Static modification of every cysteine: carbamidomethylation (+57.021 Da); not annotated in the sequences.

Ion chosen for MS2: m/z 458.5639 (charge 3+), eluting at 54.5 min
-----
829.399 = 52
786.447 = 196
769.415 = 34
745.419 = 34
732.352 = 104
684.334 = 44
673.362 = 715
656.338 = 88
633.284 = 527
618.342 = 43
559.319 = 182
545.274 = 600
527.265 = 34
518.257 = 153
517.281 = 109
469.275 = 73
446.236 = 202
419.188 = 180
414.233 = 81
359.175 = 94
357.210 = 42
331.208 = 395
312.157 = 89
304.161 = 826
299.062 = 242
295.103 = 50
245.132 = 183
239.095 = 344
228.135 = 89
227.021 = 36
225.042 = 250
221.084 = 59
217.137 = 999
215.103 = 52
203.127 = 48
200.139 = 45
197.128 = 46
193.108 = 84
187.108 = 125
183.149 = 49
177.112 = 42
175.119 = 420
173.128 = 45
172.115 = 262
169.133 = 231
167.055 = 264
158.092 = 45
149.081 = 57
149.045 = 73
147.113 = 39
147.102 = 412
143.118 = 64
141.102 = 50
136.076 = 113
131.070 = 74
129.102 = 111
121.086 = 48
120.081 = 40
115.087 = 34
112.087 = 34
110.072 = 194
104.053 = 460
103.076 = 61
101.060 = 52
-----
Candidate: KLDGMPVDVDER (high)
Mods: none; Elemental formula: C57H96N16O21S; Precursor error: +3.1 ppm; Intensity explained: 35%; Backbone bonds with an ion: 9 of 11; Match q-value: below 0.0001; From protein: Dynein axonemal light chain 1 (LC1, Q9XHH2); Location: 178-189; Species: Chlamydomonas reinhardtii; Measured neutral mass: 1372.670 Da; Order not shown by the fragments: K1-D3
What each peak is:
imm. M: 104.053
imm. R-NH3: 112.087
y1-NH3: 158.092
y1: 175.119
y2: 304.161
int. PVD: 312.157
b3: 357.210
b4: 414.233
y3: 419.188
a5: 517.281
y4: 518.257
b5-H2O: 527.265
b5: 545.274
y5: 633.284
y6: 732.352
y7: 829.399

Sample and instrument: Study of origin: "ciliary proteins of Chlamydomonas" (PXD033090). The biological material was derived from Chlamydomonas reinhardtii. Experimental condition: strain: 21gr (CC-1690, mt+); genotype: wild type; material: cilia. Digestion protease: trypsin. MS2 spectra: HCD, acquired on Q Exactive HF.